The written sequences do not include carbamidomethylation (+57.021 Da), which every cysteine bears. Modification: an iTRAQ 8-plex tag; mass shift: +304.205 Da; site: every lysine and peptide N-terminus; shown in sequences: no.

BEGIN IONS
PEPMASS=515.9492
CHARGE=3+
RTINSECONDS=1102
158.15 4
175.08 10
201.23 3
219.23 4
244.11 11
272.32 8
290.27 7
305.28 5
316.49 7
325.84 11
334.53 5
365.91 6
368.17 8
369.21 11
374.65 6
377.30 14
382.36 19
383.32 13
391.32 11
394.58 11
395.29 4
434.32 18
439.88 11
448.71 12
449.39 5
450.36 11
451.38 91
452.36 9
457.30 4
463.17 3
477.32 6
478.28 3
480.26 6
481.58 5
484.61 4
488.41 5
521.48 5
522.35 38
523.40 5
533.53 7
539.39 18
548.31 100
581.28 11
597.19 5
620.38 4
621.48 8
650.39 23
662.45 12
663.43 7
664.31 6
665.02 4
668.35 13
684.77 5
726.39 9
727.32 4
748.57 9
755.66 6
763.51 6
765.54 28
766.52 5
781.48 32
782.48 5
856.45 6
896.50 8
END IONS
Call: EM[Oxidation]SIDQAK [99%]
Modified residues: oxidation on M2
Precursor error: -4.6 ppm
Intensity explained: 60%
Bond coverage: 7 of 7
Residues the ladder does not order: none
Peak assignments:
m/z 548.31: b7^2
m/z 451.38: y1
m/z 522.35: y2
m/z 781.48: b4
m/z 765.54: y4
m/z 650.39: y3 or b3-18
m/z 382.36: b4-18^2
m/z 434.32: b1
m/z 539.39: b7-18^2
m/z 668.35: b3
m/z 448.71: b5^2
m/z 439.88: y5^2 or b5-18^2
m/z 391.32: b4^2
m/z 581.28: b2
m/z 452.36: y1 iso1
m/z 896.50: b5
m/z 782.48: b4 iso1
m/z 766.52: y4 iso1
m/z 523.40: y2 iso1

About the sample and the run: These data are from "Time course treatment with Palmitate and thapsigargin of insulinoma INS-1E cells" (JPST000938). The sample under study is from Rattus rattus. Sample details: material: INS-1E insulinoma cells; strain: INS-1E. Proteins were digested with trypsin. Instrument: LTQ Orbitrap Velos; fragmentation: CID. Fragment m/z values are accurate only to about 0.5.